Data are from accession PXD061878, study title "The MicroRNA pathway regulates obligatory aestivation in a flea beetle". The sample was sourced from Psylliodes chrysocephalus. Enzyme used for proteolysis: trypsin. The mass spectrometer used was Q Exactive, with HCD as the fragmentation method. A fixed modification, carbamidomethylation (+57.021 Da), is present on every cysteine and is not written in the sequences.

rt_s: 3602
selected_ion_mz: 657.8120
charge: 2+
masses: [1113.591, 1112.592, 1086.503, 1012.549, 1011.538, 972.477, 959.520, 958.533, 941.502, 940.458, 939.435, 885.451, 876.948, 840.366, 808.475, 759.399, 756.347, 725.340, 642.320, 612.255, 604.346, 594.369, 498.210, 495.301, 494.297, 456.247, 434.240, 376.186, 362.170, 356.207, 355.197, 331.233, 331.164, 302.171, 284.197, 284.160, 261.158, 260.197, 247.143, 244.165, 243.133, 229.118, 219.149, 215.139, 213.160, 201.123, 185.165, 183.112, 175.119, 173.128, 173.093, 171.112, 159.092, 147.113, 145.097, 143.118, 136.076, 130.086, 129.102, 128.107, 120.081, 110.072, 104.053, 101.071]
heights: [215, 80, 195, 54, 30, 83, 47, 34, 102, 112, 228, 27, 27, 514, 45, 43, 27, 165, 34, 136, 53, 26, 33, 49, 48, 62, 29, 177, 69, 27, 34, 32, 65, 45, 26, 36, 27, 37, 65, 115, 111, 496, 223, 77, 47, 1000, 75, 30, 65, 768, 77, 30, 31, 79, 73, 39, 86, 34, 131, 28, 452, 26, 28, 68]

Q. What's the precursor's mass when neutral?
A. 1313.609 Da, which is the difference m/z − 1.00728 multiplied by 2.

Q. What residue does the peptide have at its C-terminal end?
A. R, arginine.

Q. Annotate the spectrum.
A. 175.12 is y1 +R | 498.21 is y3 +CY | 612.26 is y4 +N | 725.34 is y5 +I | 840.37 is y6 +D | 939.44 is y7 +V | 1086.50 is y8 +F | 229.12 is b2 +DI | 376.19 is b3 +F | 201.12 is a2 | 219.15 is int FV-CO | 247.14 is int FV | 261.16 is int IF | 362.17 is int FVD | 120.08 is F immonium | 136.08 is Y immonium

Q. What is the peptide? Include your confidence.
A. DIFVDINCYR
P(correct): 99%
Competing matches: none close

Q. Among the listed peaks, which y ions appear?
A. y1, y3, y4, y5, y6, y7 and y8.

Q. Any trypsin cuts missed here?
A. Missed sites: 0.

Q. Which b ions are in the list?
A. b2 and b3.

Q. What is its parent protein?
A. Transketolase-like pyrimidine-binding domain-containing protein (PSYICH_LOCUS10474, A0A9P0GGA5), residues 422 to 431.